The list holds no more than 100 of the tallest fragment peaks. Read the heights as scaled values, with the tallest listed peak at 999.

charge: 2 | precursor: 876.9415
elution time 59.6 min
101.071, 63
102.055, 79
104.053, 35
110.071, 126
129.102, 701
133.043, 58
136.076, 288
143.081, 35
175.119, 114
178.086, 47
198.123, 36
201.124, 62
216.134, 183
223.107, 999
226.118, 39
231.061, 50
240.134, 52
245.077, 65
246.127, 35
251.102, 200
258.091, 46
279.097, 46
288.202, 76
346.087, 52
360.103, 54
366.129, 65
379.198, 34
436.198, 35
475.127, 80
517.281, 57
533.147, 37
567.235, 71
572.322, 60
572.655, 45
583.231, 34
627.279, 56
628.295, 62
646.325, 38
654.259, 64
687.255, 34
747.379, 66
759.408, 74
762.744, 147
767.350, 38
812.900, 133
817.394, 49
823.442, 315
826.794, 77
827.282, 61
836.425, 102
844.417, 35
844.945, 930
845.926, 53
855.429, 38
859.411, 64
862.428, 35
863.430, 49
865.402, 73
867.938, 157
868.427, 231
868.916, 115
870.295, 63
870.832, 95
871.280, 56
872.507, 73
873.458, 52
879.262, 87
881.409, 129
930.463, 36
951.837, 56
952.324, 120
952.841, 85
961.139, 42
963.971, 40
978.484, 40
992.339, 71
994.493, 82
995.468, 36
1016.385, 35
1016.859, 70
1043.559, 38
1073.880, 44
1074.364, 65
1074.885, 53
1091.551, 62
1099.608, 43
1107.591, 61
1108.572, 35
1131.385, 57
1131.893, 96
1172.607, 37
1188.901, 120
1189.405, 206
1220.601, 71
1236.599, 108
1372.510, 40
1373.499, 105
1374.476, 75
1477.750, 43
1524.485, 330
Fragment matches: 175.12 [y1], 583.23 [y4], 654.26 [y5], 767.35 [y6], 881.41 [y7], 994.49 [y8], 1236.60 [y10], 747.38 [y12(2+)], 812.90 [y13(2+)], 517.28 [b4], 646.33 [b5], 759.41 [b6], 872.51 [b7], 1099.61 [b9], 817.39 [y7-CH4SO], 1172.61 [y10-CH4SO], 844.95 [precursor-CH4SO(2+)], 867.94 [precursor-H2O(2+)], 868.43 [precursor-NH3(2+)], 102.06 [imm E], 104.05 [imm M], 133.04 [imm C(cam)]
Sequence: KMEKELINLATM(+15.99)C(+57.02)R
Assignment confidence: strong, 90%
Alternative assignments: none
Modified residues: oxidation on M12 and carbamidomethylation on C13; Monoisotopic mass: 1751.8732 Da; Bonds covered: 10 of 13; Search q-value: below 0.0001; Measured neutral mass: 1751.868 Da

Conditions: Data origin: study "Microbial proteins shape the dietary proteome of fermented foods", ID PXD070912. Recorded for this sample: material: tempeh; extract: SDS lysate, S-Trap tryptic peptides. Digestion of the proteins employed trypsin. Fragmentation by HCD; spectra measured on Orbitrap Exploris 480.